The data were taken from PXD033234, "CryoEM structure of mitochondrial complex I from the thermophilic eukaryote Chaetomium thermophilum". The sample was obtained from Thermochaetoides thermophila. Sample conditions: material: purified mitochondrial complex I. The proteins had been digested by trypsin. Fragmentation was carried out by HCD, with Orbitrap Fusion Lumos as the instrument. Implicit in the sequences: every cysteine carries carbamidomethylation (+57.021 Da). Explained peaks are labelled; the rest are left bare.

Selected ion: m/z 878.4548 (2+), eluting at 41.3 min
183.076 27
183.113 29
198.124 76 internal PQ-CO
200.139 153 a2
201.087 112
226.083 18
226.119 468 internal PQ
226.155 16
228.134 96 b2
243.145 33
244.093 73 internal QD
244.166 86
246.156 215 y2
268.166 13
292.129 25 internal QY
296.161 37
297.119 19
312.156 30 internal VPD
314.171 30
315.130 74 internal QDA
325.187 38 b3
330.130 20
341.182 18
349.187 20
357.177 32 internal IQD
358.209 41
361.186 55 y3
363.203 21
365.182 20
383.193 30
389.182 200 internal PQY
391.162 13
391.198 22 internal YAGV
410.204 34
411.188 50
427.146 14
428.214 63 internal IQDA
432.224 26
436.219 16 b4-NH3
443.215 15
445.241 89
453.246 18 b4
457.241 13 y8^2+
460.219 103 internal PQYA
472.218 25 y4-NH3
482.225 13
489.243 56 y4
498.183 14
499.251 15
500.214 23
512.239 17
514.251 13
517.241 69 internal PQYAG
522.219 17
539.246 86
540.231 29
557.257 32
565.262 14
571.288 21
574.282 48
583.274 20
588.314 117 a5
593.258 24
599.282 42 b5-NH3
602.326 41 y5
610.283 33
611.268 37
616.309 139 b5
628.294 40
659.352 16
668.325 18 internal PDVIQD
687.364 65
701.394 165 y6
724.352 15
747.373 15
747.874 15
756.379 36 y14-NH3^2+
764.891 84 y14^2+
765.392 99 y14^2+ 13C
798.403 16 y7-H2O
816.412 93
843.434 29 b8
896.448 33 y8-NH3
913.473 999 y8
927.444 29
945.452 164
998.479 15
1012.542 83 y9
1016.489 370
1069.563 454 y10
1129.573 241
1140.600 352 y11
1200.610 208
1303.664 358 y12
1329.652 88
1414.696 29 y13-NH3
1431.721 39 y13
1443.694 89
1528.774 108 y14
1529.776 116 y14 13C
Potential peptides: {"NLPQYAGVPDVIQDAR": "99%"}
Modified residues: none | Theoretical neutral mass: 1754.8951 Da | Intensity explained: 66% | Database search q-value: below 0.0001 | From protein: Hydrolase-like protein (CTHT_0025170, G0S5R2) | Taxon: Chaetomium thermophilum | Precursor neutral mass: 1754.895 Da | Stretches of unproven order: N1-L2, P9-D10, A15-R16